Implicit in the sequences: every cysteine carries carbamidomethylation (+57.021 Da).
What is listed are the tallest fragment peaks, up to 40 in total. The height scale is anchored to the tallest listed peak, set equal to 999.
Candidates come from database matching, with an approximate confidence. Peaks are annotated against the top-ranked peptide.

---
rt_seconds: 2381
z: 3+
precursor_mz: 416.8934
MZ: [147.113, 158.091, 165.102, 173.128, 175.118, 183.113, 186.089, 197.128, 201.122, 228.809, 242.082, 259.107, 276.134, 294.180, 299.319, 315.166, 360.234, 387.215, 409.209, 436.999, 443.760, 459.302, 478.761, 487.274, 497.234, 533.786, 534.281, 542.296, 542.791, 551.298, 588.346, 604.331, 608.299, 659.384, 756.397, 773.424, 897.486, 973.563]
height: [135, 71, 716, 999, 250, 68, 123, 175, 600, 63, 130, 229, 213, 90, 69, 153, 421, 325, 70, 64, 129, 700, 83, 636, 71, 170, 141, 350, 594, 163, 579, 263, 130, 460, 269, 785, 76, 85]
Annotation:
175.118,y1 +R
360.234,y3 +GK
459.302,y4 +V
588.346,y5 +E
659.384,y6 +A
773.424,y7 +N
387.215,y7++
443.760,y8++ +L
487.274,y9++ +S
551.298,y10++ +Q
276.134,b2 +FQ
158.091,y1-NH3
756.397,y7-NH3
478.761,y9-NH3++
542.296,y10-H2O++
542.791,y10-NH3++
259.107,b2-NH3
173.128,internal SL-CO
183.113,internal SL-H2O
186.089,internal NA
201.122,internal SL
315.166,internal SLN
First choice: FQSLNAEVGKR (99%)
PTMs: none
Calculated monoisotopic mass: 1247.6622 Da
Mass error: -3.1 ppm
Matched intensity: 77%
Bonds covered: 9 of 10
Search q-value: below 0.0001
Protein: Leukocyte elastase inhibitor (Serpinb1, G3GWX6)
Protein's organism: Cricetulus griseus
Measured neutral mass: 1247.658 Da
Stretches of unproven order: G9-K10

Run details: Sample origin: Cricetulus griseus. Sample details: strain: CHO-K1 (monoclonal antibody producing); material: cells; medium: SFM-II; treatment: temperature shift to 31 °C. The peptides result from digestion with trypsin. Which instrument and fragmentation? Orbitrap Eclipse and HCD.